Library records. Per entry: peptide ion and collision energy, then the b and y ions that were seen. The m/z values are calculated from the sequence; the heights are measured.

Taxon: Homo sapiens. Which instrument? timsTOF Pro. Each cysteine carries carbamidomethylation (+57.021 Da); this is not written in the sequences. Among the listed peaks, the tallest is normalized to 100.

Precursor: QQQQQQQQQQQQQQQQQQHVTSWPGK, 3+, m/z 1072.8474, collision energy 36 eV
[301.187,64] y3 | [385.183,54] b3 | [513.242,56] b4 | [584.299,60] y10^2 | [641.300,30] b5 | [675.346,8] y6 | [712.357,100] y12^2 | [769.359,22] b6
[776.387,69] y13^2 | [904.445,76] y15^2 | [911.473,44] y8 | [968.475,78] y16^2 | [1039.532,62] y9 | [1096.533,80] y18^2 | [1271.598,58] b20^2

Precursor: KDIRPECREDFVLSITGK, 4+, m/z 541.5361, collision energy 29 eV
[305.182,98] y3 | [418.266,70] y4 | [505.298,100] y5 | [618.382,45] y6 | [650.309,74] b10^2 | [717.451,29] y7 | [723.843,33] b11^2 | [773.378,61] b12^2
[825.911,67] y14^2 | [829.920,97] b13^2 | [864.519,93] y8 | [873.436,59] b14^2 | [899.440,31] b7

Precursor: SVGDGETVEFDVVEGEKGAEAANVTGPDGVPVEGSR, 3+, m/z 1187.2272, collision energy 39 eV
[244.129,86] b3 | [319.172,56] y3 | [359.156,78] b4 | [416.178,48] b5 | [448.215,32] y4 | [535.267,68] y11^2 | [545.220,42] b6 | [635.325,90] y13^2
[644.336,100] y6 | [646.268,61] b7 | [692.347,57] y14^2 | [743.405,34] y7 | [745.336,51] b8 | [800.426,27] y8 | [874.379,33] b9 | [1012.506,57] y10
[1021.447,66] b10 | [1069.527,27] y11 | [1113.535,100] y23^2 | [1136.474,7] b11 | [1146.019,45] b23^2 | [1163.069,55] y24^2 | [1170.575,32] y12 | [1195.553,81] b24^2
[1246.077,15] b25^2 | [1270.117,64] y26^2 | [1274.588,48] b26^2 | [1343.651,69] y27^2 | [1383.686,55] y14 | [1408.173,55] y28^2 | [1463.654,33] b14

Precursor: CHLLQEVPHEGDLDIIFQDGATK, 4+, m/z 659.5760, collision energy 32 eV
[298.097,37] b2 | [376.219,24] y4 | [411.181,65] b3 | [440.232,48] y8^2 | [491.246,50] y5 | [524.265,61] b4 | [619.305,38] y6 | [652.324,38] b5
[708.322,17] b12^2 | [764.864,26] b13^2 | [766.373,100] y7 | [781.366,34] b6 | [822.378,40] b14^2 | [878.431,41] y16^2 | [878.920,41] b15^2 | [879.457,11] y8
[880.435,23] b7 | [992.487,32] y18^2 | [992.541,9] y9 | [1107.568,41] y10

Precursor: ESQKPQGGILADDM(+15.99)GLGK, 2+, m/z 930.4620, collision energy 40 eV
[473.235,100] b4 | [521.275,33] y5 | [636.302,81] y6 | [698.347,70] b6 | [751.329,40] y7 | [822.366,49] y8 | [935.450,79] y9

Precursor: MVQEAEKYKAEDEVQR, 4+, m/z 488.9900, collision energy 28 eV
[303.178,19] y2 | [359.175,25] b3 | [402.246,100] y3 | [487.749,19] y8^2 | [531.289,81] y4 | [569.280,46] y9^2 | [633.328,41] y10^2 | [646.315,55] y5
[697.849,42] y11^2 | [733.368,42] y12^2 | [775.358,60] y6 | [776.353,25] b13^2 | [797.889,44] y13^2 | [846.395,49] y7 | [861.918,37] y14^2 | [974.490,40] y8
[1137.553,9] y9 | [1307.630,17] b11

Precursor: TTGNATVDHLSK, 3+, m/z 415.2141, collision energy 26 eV
[347.229,53] y3 | [374.167,60] b4 | [400.219,81] y7^2 | [435.738,100] y8^2 | [484.288,67] y4 | [492.759,62] y9^2 | [521.270,79] y10^2 | [599.315,37] y5
[698.383,22] y6 | [799.431,36] y7 | [870.468,35] y8 | [984.511,28] y9

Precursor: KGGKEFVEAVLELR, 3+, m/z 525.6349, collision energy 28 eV
[288.203,48] y2 | [324.179,54] b6^2 | [371.240,37] b4 | [373.713,42] b7^2 | [417.246,36] y3 | [464.777,75] y8^2 | [473.753,69] b9^2 | [500.283,46] b5
[523.287,68] b10^2 | [530.330,100] y4 | [629.398,17] y5 | [647.351,29] b6 | [700.435,45] y6 | [746.420,50] b7 | [829.478,55] y7 | [875.462,28] b8
[928.546,40] y8 | [946.499,46] b9 | [1204.657,10] y10

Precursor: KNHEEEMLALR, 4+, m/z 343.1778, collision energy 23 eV
[243.145,100] b2 | [288.203,35] y2 | [319.648,64] b5^2 | [359.240,94] y3 | [380.204,59] b3 | [384.170,76] b6^2 | [449.690,79] b7^2 | [472.324,48] y4
[509.247,63] b4 | [638.289,49] b5 | [767.332,64] b6

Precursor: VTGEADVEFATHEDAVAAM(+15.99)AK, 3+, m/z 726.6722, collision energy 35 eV
[365.185,71] y3 | [387.187,50] b4 | [436.222,60] y4 | [458.225,66] b5 | [507.260,50] y5 | [529.750,67] y10^2 | [573.251,43] b6 | [580.274,30] y11^2
[606.328,60] y6 | [615.793,100] y12^2 | [677.365,38] y7 | [689.327,59] y13^2 | [753.848,29] y14^2 | [792.392,46] y8 | [801.362,29] b8 | [803.383,92] y15^2
[860.896,80] y16^2 | [896.415,54] y17^2 | [921.435,33] y9 | [960.936,69] y18^2 | [980.933,39] b19^2 | [989.447,38] y19^2 | [1039.970,80] y20^2 | [1058.494,58] y10
[1159.541,64] y11

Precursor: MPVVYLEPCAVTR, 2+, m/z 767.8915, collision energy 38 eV
[328.169,100] b3 | [427.237,34] b4 | [446.272,55] y4 | [590.301,87] b5 | [606.303,50] y5 | [703.356,31] y6 | [703.385,80] b6 | [832.398,48] y7
[832.427,39] b7 | [945.482,38] y8 | [1108.546,73] y9 | [1207.614,15] y10 | [1306.682,31] y11

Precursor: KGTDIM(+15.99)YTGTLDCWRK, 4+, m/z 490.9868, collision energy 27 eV
[287.171,50] b3 | [303.214,42] y2 | [325.166,59] y4^2 | [402.198,56] b4 | [439.221,38] y6^2 | [463.718,51] b8^2 | [489.293,50] y3 | [489.745,100] y7^2
[515.282,71] b5 | [568.779,57] y9^2 | [649.324,87] y4 | [662.318,28] b6 | [764.351,59] y5 | [825.381,42] b7 | [1035.504,29] y8

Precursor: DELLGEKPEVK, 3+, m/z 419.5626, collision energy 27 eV
[246.181,100] y2 | [375.224,65] y3 | [393.721,70] y7^2 | [450.263,56] y8^2 | [472.277,89] y4 | [600.372,22] y5 | [786.436,79] y7 | [899.520,42] y8

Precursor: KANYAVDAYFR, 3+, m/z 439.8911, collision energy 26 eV
[243.129,22] y3^2 | [314.182,31] b3 | [322.187,21] y2 | [324.179,19] b6^2 | [477.246,84] b4 | [485.251,86] y3 | [548.283,76] b5 | [556.288,95] y4
[595.285,12] y10^2 | [647.351,14] b6 | [671.315,100] y5 | [762.378,24] b7 | [770.383,31] y6 | [833.415,8] b8 | [841.420,14] y7